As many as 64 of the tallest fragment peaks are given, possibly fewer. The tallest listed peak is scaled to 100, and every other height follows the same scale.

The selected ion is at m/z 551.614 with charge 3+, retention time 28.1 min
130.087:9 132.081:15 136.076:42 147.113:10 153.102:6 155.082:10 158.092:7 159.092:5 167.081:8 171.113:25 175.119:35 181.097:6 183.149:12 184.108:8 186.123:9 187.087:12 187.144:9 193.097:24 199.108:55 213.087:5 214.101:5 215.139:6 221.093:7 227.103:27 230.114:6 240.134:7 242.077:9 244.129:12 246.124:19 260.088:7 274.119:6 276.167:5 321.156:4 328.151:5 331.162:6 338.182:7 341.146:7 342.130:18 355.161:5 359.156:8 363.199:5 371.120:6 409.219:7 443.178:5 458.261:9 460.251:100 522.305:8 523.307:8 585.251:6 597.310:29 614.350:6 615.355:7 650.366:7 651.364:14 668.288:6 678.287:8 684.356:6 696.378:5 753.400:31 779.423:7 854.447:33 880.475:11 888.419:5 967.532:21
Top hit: TPEDSGVLTGVHPSTR - 0.99
PTMs: none
Chemical formula: C69H113N21O26
Theoretical neutral mass: 1651.8166 Da
Intensity explained: 57%
Cleavages seen: 12 of 15
Species: Equus caballus
Identified fragments: 158.092 y1-NH3, 171.113 a2, 175.119 y1, 181.097 b2-H2O, 187.144 int LT-CO, 199.108 b2, 215.139 int LT, 227.103 int PE, 242.077 int DSG-H2O, 244.129 int SGV, 260.088 int DSG, 276.167 y2, 328.151 b3, 342.130 int PED, 359.156 int DSGV, 363.199 y3, 443.178 b4, 460.251 y4, 585.251 int PEDSGV, 597.310 y5, 668.288 b7-H2O, 696.378 y6, 753.400 y7, 854.447 y8, 967.532 y9

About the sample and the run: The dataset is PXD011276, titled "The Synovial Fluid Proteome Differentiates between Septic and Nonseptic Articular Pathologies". In terms of species, the sample is from Equus caballus. Proteolytic enzyme: trypsin. The data come from Q Exactive.